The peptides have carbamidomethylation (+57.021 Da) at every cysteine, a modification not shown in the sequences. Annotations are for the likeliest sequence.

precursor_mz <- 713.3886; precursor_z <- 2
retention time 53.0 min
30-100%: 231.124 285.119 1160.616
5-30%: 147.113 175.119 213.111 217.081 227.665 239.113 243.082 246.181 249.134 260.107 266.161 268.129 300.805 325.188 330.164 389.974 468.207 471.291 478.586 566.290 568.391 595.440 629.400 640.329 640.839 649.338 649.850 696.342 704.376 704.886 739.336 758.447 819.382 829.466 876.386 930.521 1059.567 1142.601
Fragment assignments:
y1: 175.119
int HT: 239.113
b2-NH3: 249.134
b2: 266.161
y5: 629.400
y11-H2O^2+: 640.329
y11-NH3^2+: 640.839
y11^2+: 649.338
parent-H2O^2+: 704.376
parent-NH3^2+: 704.886
y6: 758.447
y7: 829.466
y8: 930.521
y9: 1059.567
y10-H2O: 1142.601
y10: 1160.616
Best match: KHTETAEVLLER
How sure: 99%
Molecular formula: C61H104N18O21; Backbone bonds with an ion: 8 of 11

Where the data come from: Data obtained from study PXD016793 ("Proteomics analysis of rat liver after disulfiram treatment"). In terms of species, the sample is from Rattus norvegicus. Sample details: strain: Sprague-Dawley; material: liver; treatment: none (standard diet alone); dose: 0 mg/kg body weight; medium: standard diet; time: 12 weeks. Proteolysis: trypsin. These are HCD spectra acquired on Q Exactive.